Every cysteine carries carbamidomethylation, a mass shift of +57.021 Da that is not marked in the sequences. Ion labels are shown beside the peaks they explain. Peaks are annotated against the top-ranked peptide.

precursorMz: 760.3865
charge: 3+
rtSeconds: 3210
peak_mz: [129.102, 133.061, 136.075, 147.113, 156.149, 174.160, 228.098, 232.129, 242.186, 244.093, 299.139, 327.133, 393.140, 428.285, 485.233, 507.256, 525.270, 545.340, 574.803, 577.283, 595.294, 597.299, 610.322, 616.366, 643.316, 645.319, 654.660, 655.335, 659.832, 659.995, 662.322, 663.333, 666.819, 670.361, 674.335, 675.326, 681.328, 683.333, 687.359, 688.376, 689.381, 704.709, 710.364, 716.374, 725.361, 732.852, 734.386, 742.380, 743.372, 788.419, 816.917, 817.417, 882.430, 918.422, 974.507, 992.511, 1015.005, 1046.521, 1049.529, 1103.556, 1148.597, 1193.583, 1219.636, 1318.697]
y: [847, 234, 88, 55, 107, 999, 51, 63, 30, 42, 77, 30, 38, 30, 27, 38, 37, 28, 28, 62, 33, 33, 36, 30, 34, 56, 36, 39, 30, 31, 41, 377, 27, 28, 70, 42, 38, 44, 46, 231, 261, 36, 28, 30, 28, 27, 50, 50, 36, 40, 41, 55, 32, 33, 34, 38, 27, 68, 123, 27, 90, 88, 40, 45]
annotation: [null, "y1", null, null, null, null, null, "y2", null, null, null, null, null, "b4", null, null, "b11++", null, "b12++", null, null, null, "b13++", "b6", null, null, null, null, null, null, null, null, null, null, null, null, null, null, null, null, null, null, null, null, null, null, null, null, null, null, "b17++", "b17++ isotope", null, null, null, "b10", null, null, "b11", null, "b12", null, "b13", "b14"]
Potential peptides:
  KVSISTTM(ox)GAGVAVDQAGLSASVN (prob. 0.90)
Formula: C94H163N27O36S
Backbone bonds with an ion: 10 of 23
Observed mass: 2278.138 Da
Stretches of unproven order: K1-I4, S5-T6, T7-A10, D15-A17, G18-S22

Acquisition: Enzymatic digestion was performed using trypsin. The experiment used Q Exactive HF as its mass spectrometer.